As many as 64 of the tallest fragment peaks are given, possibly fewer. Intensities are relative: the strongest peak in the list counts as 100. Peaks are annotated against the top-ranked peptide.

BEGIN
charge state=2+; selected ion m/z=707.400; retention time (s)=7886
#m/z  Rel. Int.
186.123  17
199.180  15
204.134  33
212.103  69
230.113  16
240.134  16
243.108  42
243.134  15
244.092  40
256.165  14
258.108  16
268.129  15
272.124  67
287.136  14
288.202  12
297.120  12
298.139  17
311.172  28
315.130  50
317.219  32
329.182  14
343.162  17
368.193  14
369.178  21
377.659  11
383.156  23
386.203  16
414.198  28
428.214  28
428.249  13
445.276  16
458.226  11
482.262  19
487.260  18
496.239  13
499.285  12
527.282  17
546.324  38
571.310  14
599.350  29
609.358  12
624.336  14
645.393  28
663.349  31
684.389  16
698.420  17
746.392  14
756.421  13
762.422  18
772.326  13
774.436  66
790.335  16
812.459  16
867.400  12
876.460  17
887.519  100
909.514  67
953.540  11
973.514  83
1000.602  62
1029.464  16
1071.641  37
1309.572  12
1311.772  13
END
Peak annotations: 204.134 -> y2 +GK, 317.219 -> y3 +I, 445.276 -> y4 +Q, 546.324 -> y5 +T, 645.393 -> y6 +V, 774.436 -> y7 +E, 887.519 -> y8 +L, 1000.602 -> y9 +L, 1071.641 -> y10 +A, 272.124 -> b3 +VGD, 343.162 -> b4 +A, 414.198 -> b5 +A, 527.282 -> b6 +L, 186.123 -> y2-H2O, 428.249 -> y4-NH3, 756.421 -> y7-H2O, 386.203 -> a5, 499.285 -> a6, 244.092 -> int. GDA, 256.165 -> int. AAL, 258.108 -> int. DAA, 311.172 -> int. VTQ-H2O, 315.130 -> int. GDAA, 329.182 -> int. VTQ, 458.226 -> int. EVTQ
Leading candidate: VGDAALLEVTQIGK
Confidence: confident, 99%
Lower-ranked matches: none
Mods: none
Chemical formula: C62H108N16O21
Calculated mass: 1412.7875 Da
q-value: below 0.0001
Order not fixed by the main ion series: V1-D3, G13-K14
Probable co-eluting peptide: NGAFDPSTIGSVPNVGLM[+15.9949]AQK (3+, m/z 707.02): 243.108 -> b3, 663.349 -> y6, 762.422 -> y7, 790.335 -> b8, 876.460 -> y8, 973.514 -> y9

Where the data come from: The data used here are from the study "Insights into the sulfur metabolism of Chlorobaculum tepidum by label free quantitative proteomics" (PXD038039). The sample material stems from Chlorobaculum tepidum TLS. Recorded for this sample: material: whole cell lysate; time: 40 hours post incubation. Enzyme used for proteolysis: trypsin. The data were collected using HCD fragmentation.